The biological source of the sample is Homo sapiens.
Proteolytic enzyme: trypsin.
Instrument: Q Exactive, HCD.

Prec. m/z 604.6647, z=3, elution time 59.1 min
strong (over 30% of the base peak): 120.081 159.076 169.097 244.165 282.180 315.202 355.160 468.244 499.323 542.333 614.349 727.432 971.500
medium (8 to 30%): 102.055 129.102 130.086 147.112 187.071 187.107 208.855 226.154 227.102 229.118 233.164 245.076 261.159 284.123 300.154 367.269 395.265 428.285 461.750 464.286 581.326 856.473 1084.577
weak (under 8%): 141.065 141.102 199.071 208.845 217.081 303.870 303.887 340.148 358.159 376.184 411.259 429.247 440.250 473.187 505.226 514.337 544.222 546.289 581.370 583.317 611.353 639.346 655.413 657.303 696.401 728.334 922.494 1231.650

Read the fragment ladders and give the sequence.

The neutral mass is 1810.972 Da for the 3+ precursor at m/z 604.6647.

y series, C-terminal end first, starting from the mass of water plus a proton (19.018):
y1 147.112: +128.094 = K
y2 244.165: +97.053 = P
y3 315.202: +71.037 = A
y4 428.285: +113.083 = L/I
y5 499.323: +71.038 = A
y6 614.349: +115.026 = D
y7 727.432: +113.083 = L/I
y8 856.473: +129.041 = E
y9 971.500: +115.027 = D
y10 1084.577: +113.077 = L/I
y11 1231.650: +147.073 = F
What remains between the final y ion and the whole peptide (MH+)? 580.33 = residues left unassigned

Reading the b ions from the N-terminus, with a proton (1.007) as the start:
b? 187.071: +186.064 = maybe W, or A + D, or E + G; order not shown
b? 284.123: +97.052 = P
b? 355.160: +71.037 = A
b? 468.244: +113.084 = L/I
b? 581.326: +113.082 = L/I

That gives <gap 186.064>PALLFLDELDALAPK; these steps do not settle the rest. L = Leu or Ile.

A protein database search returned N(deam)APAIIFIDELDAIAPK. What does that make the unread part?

The gap of 186.064 is N(deam)A, calculated 186.064.
Its calculated mass is 1810.972 Da, and the precursor gives 1810.972.

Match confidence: 95%
Assignments: 147.112 is y1 +K | 244.165 is y2 +P | 315.202 is y3 +A | 428.285 is y4 +I | 499.323 is y5 +A | 614.349 is y6 +D | 727.432 is y7 +L | 856.473 is y8 +E | 971.500 is y9 +D | 1084.577 is y10 +I | 1231.650 is y11 +F | 187.071 is b2 +N(deam)A | 284.123 is b3 +P | 355.160 is b4 +A | 468.244 is b5 +I | 581.326 is b6 +I | 129.102 is y1-H2O | 130.086 is y1-NH3 | 226.154 is y2-H2O | 411.259 is y4-NH3 | 159.076 is a2 | 440.250 is a5 | 141.102 is internal-AP-CO | 169.097 is internal-AP | 217.081 is internal-DE-CO | 229.118 is internal-ID | 233.164 is internal-IF-CO | 245.076 is internal-DE | 261.159 is internal-IF | 282.180 is internal-PAI | 300.154 is internal-LDA | 340.148 is internal-IDE-H2O | 358.159 is internal-IDE | 376.184 is internal-FID | 395.265 is internal-PAII | 473.187 is internal-DELD | 505.226 is internal-FIDE | 542.333 is internal-PAIIF | 655.413 is internal-PAIIFI | 102.055 is immonium E | 120.081 is immonium F